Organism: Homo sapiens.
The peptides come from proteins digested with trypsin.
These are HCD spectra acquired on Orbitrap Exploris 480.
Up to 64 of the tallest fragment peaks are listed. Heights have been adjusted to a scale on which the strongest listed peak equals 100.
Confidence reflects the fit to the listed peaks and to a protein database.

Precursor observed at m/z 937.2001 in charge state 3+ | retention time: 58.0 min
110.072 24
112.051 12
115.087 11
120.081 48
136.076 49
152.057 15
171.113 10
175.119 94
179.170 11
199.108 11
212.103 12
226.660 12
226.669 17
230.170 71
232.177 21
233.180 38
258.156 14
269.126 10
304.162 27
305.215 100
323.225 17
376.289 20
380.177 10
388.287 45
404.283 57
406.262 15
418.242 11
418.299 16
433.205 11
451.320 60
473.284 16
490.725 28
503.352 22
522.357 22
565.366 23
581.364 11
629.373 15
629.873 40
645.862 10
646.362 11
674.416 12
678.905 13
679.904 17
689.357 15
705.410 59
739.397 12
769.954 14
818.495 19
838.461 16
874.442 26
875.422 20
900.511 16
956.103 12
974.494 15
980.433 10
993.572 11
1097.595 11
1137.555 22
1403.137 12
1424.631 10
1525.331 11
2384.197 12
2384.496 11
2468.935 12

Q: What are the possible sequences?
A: (+304.21)-VVNGPEILNK(+304.21)YVGESEANIR (99%)

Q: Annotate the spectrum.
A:
mz,ion
175.119,y1 +R
473.284,y4 +ANI
689.357,y6 +SE
875.422,y8 +GE
974.494,y9 +V
1137.555,y10 +Y
404.283,b1 +(+304.21)-V
503.352,b2 +V
674.416,b4 +NG
900.511,b6 +PE
376.289,a1
269.126,internal-NGP
136.076,imm. Y
305.215,intact tag